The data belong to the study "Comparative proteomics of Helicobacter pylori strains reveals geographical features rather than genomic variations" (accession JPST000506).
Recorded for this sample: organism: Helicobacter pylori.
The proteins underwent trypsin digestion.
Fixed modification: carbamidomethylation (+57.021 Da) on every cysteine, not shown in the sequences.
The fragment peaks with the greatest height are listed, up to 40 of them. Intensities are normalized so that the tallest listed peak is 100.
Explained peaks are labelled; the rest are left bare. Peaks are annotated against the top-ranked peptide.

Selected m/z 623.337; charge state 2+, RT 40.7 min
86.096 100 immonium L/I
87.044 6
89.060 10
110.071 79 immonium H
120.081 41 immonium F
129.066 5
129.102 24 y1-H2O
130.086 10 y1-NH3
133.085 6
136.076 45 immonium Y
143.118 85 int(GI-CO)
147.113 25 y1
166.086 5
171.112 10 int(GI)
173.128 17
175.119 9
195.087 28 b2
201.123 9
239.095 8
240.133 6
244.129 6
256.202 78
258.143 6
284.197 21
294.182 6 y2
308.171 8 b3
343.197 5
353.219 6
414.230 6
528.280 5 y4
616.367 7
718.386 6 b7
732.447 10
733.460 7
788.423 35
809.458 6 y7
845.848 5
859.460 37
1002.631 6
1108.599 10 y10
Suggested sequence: HGIEPIAYAFK - very high
Intensity explained: 60% | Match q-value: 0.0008 | Order not shown by the fragments: P5-A7, Y8-A9